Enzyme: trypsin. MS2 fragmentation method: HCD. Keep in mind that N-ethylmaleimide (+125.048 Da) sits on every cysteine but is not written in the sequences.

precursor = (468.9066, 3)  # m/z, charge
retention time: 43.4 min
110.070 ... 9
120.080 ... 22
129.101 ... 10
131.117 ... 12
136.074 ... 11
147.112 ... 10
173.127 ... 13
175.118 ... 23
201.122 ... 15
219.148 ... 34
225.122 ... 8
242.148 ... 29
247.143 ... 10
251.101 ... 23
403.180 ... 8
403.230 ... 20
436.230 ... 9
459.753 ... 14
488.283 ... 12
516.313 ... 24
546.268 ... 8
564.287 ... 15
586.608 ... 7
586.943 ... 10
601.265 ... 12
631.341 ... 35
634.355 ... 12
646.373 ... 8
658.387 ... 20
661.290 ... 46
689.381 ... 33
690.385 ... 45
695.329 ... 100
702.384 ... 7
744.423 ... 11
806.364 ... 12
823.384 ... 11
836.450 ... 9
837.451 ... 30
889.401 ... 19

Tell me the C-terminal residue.
R, arginine.

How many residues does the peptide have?
The peptide is 12 residues long.

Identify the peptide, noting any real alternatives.
SRSNTDLDLIDR
Estimated confidence: 99%

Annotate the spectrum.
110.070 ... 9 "?"
120.080 ... 22 "?"
129.101 ... 10 "?"
131.117 ... 12 "?"
136.074 ... 11 "?"
147.112 ... 10 "?"
173.127 ... 13 "?"
175.118 ... 23 "y1"
201.122 ... 15 "?"
219.148 ... 34 "?"
225.122 ... 8 "?"
242.148 ... 29 "?"
247.143 ... 10 "?"
251.101 ... 23 "?"
403.180 ... 8 "?"
403.230 ... 20 "y3"
436.230 ... 9 "?"
459.753 ... 14 "?"
488.283 ... 12 "?"
516.313 ... 24 "y4"
546.268 ... 8 "b5"
564.287 ... 15 "?"
586.608 ... 7 "?"
586.943 ... 10 "?"
601.265 ... 12 "?"
631.341 ... 35 "y5"
634.355 ... 12 "?"
646.373 ... 8 "?"
658.387 ... 20 "?"
661.290 ... 46 "b6"
689.381 ... 33 "?"
690.385 ... 45 "?"
695.329 ... 100 "?"
702.384 ... 7 "?"
744.423 ... 11 "y6"
806.364 ... 12 "?"
823.384 ... 11 "?"
836.450 ... 9 "?"
837.451 ... 30 "?"
889.401 ... 19 "b8"

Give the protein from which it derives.
Protein-S-isoprenylcysteine O-methyltransferase (FGENESH: predicted gene_2.309, A0A0K3C6K4, Rhodotorula toruloides), residues 371 to 382; number of other genes with the same peptide: 3.

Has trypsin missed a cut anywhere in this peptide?
1, on the C-terminal side of R2.

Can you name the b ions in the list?
b5, b6 and b8.

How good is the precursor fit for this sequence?
We calculate m/z 468.9074, so the error is -1.8 ppm.